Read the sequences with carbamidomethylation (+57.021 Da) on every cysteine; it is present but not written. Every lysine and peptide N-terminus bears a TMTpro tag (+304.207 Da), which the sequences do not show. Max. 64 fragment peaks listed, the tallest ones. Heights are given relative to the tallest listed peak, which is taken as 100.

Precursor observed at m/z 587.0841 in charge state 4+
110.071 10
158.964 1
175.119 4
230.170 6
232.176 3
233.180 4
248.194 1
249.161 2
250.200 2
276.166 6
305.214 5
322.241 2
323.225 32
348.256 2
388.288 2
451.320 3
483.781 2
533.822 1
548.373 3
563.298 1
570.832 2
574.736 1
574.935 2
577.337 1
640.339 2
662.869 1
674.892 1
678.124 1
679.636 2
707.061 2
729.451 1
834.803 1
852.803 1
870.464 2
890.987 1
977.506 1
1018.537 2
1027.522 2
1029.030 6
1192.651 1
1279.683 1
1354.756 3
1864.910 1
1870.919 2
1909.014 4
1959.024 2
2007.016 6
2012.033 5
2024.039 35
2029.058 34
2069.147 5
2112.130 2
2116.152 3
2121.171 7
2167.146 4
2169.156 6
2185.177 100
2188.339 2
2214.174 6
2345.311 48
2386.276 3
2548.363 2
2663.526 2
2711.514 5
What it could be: {"EEAKSPEKEETR": "fairly confident, 90%"}
Molecular formula: C82[13C]21H172N20[15N]6O34 | Mass error: +0.7 ppm | Matched intensity: 18% | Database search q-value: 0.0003 | From protein: Neurofilament heavy polypeptide (Nefh, P16884) | Protein positions: 856-867 | Species: Rattus norvegicus | Neutral mass: 2344.307 Da
Interpreted peaks: 175.119 -> y1; 276.166 -> y2; 483.781 -> y5++; 1192.651 -> y7; 1279.683 -> y8; 640.339 -> y8++; 563.298 -> b2; 533.822 -> b4++; 577.337 -> b5++; 2345.311 -> p; 305.214 -> tag ion

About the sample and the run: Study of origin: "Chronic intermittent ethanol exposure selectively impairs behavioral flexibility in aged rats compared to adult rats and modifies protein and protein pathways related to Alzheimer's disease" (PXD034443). The sample is from Rattus norvegicus. Conditions of this sample: material: hippocampus; time: aged (70 weeks old at start); tmt mix: ethanol gavage and water gavage rats; fraction: 18. Protease for the digest: trypsin. The instrument was Q Exactive HF.